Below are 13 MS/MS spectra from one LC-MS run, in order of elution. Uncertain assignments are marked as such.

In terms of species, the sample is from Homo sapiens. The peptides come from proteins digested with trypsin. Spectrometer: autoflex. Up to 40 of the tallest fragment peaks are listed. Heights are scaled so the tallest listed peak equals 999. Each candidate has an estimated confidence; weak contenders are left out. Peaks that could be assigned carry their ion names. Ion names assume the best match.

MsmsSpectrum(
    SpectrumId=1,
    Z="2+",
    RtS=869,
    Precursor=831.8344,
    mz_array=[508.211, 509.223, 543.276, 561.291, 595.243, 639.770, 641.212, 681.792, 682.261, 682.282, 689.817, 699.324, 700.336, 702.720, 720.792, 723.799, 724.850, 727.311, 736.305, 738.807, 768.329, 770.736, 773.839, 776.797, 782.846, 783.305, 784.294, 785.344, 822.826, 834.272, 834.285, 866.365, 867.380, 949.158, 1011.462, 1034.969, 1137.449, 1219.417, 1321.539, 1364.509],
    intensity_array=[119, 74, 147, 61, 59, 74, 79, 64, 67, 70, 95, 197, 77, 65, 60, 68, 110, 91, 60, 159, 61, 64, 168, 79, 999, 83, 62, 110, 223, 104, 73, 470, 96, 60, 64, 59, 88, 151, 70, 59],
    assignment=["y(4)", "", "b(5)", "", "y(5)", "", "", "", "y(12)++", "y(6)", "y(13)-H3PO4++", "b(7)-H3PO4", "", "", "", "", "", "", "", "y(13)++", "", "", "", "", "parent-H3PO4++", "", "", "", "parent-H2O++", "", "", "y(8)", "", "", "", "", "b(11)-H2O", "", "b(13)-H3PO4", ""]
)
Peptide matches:
1. GEIKDSS(ph)PSSSPS(ph)PK (moderate)
2. GEIKDS(ph)SPSSSPS(ph)PK (very weak)
3. GEIKDSS(ph)PSSS(ph)PSPK (very weak)
The site of the modification is ambiguous.

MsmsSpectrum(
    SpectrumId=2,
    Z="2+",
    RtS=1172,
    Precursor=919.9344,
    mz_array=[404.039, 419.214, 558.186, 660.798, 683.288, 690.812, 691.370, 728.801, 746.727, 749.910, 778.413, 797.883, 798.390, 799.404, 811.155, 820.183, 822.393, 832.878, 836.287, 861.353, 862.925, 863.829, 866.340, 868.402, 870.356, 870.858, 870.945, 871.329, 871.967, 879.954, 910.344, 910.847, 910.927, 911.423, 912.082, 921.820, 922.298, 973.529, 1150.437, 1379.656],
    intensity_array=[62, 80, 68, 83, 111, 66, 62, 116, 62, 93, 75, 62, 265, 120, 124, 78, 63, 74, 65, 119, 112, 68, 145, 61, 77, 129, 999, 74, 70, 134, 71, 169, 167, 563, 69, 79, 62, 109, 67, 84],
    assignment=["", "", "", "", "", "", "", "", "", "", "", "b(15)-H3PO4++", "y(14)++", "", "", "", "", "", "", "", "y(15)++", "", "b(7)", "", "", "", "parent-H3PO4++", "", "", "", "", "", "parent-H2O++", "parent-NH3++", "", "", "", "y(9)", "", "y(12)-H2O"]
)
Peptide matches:
1. NEPTTRS(ph)PVSSQQSLK (moderate)
2. NEPTT(ph)RSPVSSQQSLK (very weak)
3. NEPT(ph)TRSPVSSQQSLK (very weak)
The site of the modification is ambiguous.

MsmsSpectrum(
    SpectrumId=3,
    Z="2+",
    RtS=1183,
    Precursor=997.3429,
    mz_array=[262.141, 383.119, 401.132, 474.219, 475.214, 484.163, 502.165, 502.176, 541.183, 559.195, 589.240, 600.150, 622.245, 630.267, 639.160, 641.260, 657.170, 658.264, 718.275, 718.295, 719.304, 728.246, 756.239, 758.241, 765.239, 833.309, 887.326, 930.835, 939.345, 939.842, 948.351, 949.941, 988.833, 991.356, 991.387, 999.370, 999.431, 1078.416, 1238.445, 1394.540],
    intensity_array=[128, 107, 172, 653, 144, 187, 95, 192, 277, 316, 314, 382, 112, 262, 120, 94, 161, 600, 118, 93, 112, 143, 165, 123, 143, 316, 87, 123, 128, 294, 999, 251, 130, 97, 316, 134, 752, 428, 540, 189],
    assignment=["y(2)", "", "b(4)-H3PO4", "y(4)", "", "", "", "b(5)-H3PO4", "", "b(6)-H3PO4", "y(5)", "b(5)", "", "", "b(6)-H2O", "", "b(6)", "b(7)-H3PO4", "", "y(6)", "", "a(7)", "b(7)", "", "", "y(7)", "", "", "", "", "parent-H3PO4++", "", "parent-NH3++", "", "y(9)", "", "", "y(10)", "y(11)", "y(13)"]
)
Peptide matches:
1. S(ph)DTDTGVC(cam)SGTDEDPDDK (moderate)
2. SDT(ph)DTGVC(cam)SGTDEDPDDK (very weak)
The site of the modification is ambiguous.

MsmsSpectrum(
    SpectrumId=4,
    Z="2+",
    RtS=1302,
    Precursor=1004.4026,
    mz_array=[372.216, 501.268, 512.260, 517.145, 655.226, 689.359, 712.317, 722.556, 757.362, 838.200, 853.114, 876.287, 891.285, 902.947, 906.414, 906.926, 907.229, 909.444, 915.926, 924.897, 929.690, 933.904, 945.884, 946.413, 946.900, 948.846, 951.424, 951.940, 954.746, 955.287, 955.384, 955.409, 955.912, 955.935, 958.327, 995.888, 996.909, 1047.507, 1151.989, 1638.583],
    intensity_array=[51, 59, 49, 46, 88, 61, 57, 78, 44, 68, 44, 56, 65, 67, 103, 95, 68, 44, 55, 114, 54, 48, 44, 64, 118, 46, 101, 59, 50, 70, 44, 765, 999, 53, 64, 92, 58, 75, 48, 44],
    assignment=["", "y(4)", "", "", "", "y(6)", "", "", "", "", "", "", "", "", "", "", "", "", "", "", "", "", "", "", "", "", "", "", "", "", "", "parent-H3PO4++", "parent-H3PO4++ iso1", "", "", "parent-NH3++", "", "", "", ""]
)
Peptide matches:
1. S(ph)RPTSEGS(ph)DIESTEPQK (very weak)
2. S(ph)RPTS(ph)EGSDIESTEPQK (very weak)
3. SRPTS(ph)EGS(ph)DIESTEPQK (very weak)
4. S(ph)RPT(ph)SEGSDIESTEPQK (very weak)
The site of the modification is ambiguous.

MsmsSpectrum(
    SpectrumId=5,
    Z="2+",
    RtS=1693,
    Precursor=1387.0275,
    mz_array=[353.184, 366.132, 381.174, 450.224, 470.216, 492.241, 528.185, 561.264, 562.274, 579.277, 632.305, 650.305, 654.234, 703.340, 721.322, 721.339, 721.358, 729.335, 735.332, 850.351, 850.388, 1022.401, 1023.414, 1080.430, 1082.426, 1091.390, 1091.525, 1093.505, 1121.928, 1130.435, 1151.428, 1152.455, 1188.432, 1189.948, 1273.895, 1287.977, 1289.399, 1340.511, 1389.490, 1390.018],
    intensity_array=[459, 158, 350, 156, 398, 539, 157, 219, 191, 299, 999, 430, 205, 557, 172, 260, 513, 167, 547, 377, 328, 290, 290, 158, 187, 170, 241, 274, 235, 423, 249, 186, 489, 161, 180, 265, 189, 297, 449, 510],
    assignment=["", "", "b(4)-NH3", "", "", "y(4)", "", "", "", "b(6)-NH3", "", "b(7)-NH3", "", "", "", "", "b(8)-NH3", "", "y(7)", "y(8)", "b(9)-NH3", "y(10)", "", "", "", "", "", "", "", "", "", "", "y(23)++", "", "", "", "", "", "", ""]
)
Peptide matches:
1. QPATPTAAESS(ph)EGEGEEGDDGGETESR (weak)
2. QPATPTAAES(ph)SEGEGEEGDDGGETESR (very weak)
The site of the modification is ambiguous.

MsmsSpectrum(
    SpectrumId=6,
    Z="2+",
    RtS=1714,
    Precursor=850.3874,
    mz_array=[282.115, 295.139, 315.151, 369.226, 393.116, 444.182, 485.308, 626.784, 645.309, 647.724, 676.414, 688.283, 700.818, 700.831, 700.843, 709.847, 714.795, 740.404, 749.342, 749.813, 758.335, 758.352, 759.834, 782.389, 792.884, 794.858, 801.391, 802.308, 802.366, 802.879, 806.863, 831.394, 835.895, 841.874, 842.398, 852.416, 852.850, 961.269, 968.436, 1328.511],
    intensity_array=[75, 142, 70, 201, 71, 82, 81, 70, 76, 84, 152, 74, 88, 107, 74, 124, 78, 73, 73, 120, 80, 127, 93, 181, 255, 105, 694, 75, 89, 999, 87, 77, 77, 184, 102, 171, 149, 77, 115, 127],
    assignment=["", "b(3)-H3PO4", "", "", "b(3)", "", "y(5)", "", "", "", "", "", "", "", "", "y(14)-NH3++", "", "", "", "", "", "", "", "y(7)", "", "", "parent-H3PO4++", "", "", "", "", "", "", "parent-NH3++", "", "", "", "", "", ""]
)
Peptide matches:
1. S(ph)PQSPGGNIC(cam)HLGAPK (weak)
2. SPQS(ph)PGGNIC(cam)HLGAPK (very weak)
The site of the modification is ambiguous.

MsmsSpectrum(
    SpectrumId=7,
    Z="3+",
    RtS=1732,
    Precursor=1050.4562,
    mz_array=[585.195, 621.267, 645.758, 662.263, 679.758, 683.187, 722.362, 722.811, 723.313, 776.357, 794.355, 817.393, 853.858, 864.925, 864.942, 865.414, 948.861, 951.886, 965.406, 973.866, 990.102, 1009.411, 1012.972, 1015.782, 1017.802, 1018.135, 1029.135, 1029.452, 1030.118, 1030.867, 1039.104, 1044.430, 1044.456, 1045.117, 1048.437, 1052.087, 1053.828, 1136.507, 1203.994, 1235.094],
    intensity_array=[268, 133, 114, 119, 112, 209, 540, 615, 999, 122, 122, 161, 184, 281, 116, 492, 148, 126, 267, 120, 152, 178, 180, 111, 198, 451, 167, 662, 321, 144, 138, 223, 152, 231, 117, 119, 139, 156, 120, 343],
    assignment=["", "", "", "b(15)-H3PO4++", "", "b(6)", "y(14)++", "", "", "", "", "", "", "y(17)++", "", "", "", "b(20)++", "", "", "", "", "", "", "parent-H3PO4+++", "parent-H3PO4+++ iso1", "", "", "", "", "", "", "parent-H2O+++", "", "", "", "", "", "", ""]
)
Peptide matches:
1. S(ph)HM(ox)SGSPGPGGSNTAPSTPVIGGSDKPGMEEK (very weak)
2. SHM(ox)SGS(ph)PGPGGSNTAPSTPVIGGSDKPGMEEK (very weak)
3. SHM(ox)S(ph)GSPGPGGSNTAPSTPVIGGSDKPGMEEK (very weak)
The site of the modification is ambiguous.

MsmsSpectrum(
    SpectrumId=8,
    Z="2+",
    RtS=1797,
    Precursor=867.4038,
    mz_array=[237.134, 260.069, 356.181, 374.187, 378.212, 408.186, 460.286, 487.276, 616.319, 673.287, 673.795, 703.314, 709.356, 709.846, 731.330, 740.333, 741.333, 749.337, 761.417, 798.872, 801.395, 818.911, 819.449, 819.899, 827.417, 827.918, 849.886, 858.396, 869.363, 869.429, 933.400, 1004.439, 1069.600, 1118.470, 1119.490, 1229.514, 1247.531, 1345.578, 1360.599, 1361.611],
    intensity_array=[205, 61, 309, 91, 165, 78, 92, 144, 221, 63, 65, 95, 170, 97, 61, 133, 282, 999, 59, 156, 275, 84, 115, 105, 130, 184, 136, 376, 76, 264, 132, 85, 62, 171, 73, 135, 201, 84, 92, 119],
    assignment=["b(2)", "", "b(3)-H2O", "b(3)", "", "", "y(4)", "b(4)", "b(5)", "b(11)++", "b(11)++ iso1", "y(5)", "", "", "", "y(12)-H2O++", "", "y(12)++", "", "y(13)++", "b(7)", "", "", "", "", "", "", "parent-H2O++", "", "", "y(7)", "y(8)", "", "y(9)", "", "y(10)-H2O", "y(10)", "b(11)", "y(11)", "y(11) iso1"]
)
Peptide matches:
1. HVHLENATEY(ph)ATLR (very strong)
Modified residues: phosphorylation on Y10
Cleavages seen: 10 of 13
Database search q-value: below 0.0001

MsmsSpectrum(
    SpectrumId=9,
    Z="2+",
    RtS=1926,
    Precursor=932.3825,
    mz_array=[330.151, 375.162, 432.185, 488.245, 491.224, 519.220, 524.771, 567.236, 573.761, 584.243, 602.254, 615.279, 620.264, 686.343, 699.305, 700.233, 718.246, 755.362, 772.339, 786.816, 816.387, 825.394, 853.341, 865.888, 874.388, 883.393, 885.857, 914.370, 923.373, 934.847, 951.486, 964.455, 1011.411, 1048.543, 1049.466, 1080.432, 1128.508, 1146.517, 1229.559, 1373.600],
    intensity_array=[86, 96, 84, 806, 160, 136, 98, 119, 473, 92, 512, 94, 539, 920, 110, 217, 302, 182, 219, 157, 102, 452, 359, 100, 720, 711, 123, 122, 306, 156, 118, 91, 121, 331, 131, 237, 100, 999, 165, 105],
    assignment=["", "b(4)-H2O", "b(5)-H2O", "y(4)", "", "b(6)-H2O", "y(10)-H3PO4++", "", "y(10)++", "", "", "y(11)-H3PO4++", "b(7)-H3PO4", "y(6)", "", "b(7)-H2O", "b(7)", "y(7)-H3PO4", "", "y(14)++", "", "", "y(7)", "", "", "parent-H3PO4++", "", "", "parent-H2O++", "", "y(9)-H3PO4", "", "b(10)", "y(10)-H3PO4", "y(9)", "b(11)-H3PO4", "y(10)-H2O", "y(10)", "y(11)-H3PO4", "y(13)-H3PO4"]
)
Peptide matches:
1. FGSTGST(ph)PPVS(ph)PTPSER (strong)
2. FGSTGS(ph)TPPVS(ph)PTPSER (very weak)
The site of the modification is ambiguous.
Modified residues: phosphorylation on T7 and phosphorylation on S11
Cleavages seen: 6 of 16
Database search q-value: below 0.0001

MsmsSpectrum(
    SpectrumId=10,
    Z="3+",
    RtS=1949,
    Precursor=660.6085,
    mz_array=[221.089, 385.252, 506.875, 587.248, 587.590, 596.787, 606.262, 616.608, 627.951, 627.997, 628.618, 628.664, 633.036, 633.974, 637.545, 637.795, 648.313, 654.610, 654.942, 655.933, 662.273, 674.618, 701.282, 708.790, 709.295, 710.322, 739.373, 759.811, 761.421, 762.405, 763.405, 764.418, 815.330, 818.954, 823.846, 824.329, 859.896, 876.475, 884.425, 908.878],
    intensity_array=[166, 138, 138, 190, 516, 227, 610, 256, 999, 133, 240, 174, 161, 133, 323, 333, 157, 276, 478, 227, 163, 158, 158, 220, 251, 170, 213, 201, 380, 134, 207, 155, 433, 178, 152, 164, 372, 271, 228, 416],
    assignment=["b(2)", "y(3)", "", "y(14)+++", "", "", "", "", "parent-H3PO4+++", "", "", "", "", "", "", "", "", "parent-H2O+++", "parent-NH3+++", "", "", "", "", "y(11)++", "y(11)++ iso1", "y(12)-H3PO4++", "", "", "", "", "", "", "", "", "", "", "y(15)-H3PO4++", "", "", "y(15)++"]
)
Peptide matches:
1. YGLETHMETHS(ph)DNPLR (weak)
2. YGLETHMET(ph)HSDNPLR (very weak)
The site of the modification is ambiguous.

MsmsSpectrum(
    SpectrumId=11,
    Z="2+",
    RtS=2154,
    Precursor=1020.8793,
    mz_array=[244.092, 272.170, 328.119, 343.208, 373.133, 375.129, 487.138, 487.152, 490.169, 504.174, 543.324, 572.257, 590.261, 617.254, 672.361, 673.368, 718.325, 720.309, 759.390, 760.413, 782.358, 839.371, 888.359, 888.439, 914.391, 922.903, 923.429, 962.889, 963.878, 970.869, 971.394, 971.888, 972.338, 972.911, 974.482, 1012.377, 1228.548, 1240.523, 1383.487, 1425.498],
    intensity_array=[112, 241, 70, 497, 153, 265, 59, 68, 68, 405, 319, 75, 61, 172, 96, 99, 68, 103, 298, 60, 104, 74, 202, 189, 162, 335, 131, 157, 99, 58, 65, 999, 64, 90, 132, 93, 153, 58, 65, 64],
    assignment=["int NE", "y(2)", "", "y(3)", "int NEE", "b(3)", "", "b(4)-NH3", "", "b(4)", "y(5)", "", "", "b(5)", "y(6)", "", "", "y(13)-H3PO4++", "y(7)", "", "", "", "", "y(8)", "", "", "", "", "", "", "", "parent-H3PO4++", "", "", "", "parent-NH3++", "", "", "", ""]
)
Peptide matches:
1. MNEEIS(ph)S(ph)DSESESLAPR (weak)
2. MNEEIS(ph)SDS(ph)ESESLAPR (very weak)
3. MNEEISS(ph)DS(ph)ESESLAPR (very weak)
The site of the modification is ambiguous.

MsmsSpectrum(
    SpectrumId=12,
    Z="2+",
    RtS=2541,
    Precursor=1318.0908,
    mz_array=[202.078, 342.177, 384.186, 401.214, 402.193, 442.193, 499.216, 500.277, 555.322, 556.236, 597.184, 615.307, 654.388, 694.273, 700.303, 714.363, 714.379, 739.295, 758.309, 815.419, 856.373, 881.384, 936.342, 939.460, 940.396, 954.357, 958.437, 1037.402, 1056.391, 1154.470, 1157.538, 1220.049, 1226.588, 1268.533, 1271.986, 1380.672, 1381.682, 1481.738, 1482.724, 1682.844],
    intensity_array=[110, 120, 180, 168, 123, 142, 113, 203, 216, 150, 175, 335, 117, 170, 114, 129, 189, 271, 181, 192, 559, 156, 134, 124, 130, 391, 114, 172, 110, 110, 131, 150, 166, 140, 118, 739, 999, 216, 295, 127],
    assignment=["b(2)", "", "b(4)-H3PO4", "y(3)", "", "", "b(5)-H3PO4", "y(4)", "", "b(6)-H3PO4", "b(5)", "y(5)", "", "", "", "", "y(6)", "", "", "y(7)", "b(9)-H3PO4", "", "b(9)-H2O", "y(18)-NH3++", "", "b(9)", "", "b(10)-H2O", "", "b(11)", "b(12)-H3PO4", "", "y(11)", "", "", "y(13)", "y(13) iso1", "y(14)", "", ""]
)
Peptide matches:
1. SNS(ph)IDGSNVTVTPGPGEQTVDVEPR (weak)
2. SNSIDGS(ph)NVTVTPGPGEQTVDVEPR (very weak)
3. S(ph)NSIDGSNVTVTPGPGEQTVDVEPR (very weak)
The site of the modification is ambiguous.

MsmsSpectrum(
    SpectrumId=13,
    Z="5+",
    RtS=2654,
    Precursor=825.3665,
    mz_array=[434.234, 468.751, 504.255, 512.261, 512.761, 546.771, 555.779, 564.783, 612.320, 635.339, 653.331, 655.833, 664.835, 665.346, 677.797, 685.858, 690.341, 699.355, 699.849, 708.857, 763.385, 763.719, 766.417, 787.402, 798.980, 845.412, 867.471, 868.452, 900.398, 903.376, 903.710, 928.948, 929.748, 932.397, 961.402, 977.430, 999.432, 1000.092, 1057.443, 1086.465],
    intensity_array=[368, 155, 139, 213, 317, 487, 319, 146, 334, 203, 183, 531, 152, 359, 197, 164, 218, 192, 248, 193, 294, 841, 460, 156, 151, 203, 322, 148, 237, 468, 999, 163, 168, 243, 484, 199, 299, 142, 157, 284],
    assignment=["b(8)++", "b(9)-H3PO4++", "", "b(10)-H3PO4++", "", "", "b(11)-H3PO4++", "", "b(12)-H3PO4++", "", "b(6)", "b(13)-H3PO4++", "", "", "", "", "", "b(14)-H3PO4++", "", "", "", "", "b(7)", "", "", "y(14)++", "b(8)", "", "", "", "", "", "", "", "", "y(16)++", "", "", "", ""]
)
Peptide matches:
1. RPPSQSLTS(ph)SSLSSPDIFDSPS(ph)PEEDKEEHISLAHR (very weak)
2. RPPSQSLTS(ph)SSLSSPDIFDSPSPEEDKEEHIS(ph)LAHR (very weak)
3. RPPSQSLTSS(ph)SLSSPDIFDSPS(ph)PEEDKEEHISLAHR (very weak)
4. RPPSQSLTS(ph)SSLSSPDIFDS(ph)PSPEEDKEEHISLAHR (very weak)
The site of the modification is ambiguous.